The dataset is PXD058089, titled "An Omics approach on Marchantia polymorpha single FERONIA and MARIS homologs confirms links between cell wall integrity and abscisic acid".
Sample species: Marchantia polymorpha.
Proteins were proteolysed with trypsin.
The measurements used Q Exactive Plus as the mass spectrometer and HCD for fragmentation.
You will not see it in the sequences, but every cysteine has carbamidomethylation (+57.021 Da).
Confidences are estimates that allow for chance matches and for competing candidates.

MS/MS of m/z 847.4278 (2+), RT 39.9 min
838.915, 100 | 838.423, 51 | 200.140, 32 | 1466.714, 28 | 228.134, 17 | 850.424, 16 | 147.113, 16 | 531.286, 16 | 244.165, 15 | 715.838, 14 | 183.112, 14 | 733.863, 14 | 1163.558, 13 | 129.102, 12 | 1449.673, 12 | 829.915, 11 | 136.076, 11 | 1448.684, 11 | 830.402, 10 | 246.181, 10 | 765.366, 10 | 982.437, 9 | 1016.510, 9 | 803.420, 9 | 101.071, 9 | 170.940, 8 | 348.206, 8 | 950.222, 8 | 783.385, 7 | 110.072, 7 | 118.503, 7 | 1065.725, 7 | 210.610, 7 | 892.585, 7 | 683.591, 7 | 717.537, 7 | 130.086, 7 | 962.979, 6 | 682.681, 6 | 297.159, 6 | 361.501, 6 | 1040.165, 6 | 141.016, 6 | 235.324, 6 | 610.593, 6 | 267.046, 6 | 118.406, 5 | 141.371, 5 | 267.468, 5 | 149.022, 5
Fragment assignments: a1 (101.071), y1-H2O (129.102), y1-NH3 (130.086), imm(Y) (136.076), y1 (147.113), a2 (200.140), b2 (228.134), y2 (246.181), b3-H2O (297.159), y5 (531.286), b13-H2O 2+ (715.838), y13 2+ (733.863), b14-H2O 2+ (765.366), y14 2+ (783.385), prec-H2O 2+ (838.423), prec-NH3 2+ (838.915), y9 (1016.510), b10 (1163.558), b13 (1448.684), y13-NH3 (1449.673), y13 (1466.714)
Likeliest peptide: QVSYTVVRDDNGNVK [90%]
PTMs: none
Formula: C71H116N22O26
Share of listed intensity explained: 64%
Cleavages seen: 6 of 14
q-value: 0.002
Protein's organism: Marchantia polymorpha
Neutral mass: 1692.841 Da